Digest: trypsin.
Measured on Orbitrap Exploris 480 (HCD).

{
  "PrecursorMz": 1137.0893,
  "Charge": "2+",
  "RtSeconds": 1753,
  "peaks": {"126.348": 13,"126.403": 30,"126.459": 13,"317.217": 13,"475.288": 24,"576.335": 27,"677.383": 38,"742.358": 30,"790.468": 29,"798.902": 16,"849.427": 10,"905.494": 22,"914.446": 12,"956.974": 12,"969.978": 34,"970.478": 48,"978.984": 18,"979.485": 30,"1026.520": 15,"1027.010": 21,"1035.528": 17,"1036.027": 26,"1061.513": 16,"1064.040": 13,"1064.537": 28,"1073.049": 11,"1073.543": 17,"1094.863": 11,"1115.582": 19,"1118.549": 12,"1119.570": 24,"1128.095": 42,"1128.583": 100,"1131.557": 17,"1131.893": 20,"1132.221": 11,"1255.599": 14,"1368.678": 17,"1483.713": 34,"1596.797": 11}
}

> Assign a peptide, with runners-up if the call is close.
GTHEYRGLFGHIDITTGTLGK
Probability correct: 0.99
Lower-ranked matches: none in contention

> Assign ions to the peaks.
y_3 (317.22); y_5 (475.29); y_6 (576.34); y_7 (677.38); y_8 (790.47); y_9 (905.49); b_8 (914.45); b_9 (1061.51); b_10 (1118.55); b_11 (1255.60); b_12 (1368.68); b_13 (1483.71); b_13^2 (742.36); b_14 (1596.80); b_14^2 (798.90); b_15^2 (849.43); b_18^2 (978.98); b_19^2 (1035.53); b_20^2 (1064.04); b_18-H2O^2 (969.98); b_18-NH3^2 (970.48); b_19-H2O^2 (1026.52); b_19-NH3^2 (1027.01); p-NH3^2 (1128.58); b_18^2 iso1 (979.49); b_19^2 iso1 (1036.03); b_20^2 iso1 (1064.54)

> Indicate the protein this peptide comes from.
2-amino-3-ketobutyrate coenzyme A ligase (kbl, B2ULD3), residues 225 to 245.

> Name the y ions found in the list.
y3, y5, y6, y7, y8 and y9.

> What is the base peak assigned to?
It is p-NH3^2 at m/z 1128.583: the whole peptide after loss of ammonia.